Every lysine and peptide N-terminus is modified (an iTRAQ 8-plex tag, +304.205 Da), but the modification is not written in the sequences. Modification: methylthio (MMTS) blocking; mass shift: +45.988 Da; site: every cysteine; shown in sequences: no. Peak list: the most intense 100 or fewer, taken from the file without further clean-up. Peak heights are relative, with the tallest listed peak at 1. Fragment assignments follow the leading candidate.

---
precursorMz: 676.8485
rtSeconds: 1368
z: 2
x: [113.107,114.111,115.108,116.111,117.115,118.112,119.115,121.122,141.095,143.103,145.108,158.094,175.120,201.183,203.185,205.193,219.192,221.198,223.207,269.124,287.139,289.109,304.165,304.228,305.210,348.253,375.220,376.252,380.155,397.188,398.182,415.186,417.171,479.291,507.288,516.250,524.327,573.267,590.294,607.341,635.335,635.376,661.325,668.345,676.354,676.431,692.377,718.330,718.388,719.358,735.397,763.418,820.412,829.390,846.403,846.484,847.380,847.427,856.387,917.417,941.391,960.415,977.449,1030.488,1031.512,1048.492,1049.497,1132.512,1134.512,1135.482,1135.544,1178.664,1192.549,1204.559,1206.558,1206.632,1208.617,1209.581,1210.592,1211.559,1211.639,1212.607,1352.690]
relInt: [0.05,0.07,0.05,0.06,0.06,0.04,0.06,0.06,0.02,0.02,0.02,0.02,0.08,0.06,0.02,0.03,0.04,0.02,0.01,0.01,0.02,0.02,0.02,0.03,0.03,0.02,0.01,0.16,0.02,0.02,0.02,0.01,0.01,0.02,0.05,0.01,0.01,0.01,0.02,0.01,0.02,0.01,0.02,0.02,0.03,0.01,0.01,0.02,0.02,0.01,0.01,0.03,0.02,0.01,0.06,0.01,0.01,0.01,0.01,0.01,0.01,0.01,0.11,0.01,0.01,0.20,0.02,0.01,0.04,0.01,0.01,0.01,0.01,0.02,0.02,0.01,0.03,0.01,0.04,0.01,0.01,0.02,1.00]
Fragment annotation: 175.120 = y1, 304.165 = y2, 590.294 = y5, 661.325 = y6, 846.403 = y8, 977.449 = y9, 376.252 = b1, 507.288 = b2, 692.377 = b4, 763.418 = b5, 158.094 = y1-NH3, 287.139 = y2-NH3, 415.186 = y3-NH3, 516.250 = y4-NH3, 573.267 = y5-NH3, 829.390 = y8-NH3, 960.415 = y9-NH3, 1031.512 = b8-H2O, 348.253 = a1, 479.291 = a2, 668.345 = parent-NH3++, 113.107 = tag reporter, 114.111 = tag reporter, 115.108 = tag reporter, 116.111 = tag reporter, 117.115 = tag reporter, 118.112 = tag reporter, 119.115 = tag reporter, 121.122 = tag reporter
Rank 1: AMQGAGTQER
Confidence: 99%
Theoretical neutral mass: 1351.6821 Da
Mass error: +0.3 ppm
Matched intensity: 36%
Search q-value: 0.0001
Source protein: Annexin A7 (ANXA7, P20073)
Protein positions: 269-278
Organism: Homo sapiens

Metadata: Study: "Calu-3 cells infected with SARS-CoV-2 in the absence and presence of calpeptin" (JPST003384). The analysed material came from Homo sapiens. Sample details: strain: Calu-3; material: cells. Digestion was done with trypsin. The instrument used was TripleTOF 5600.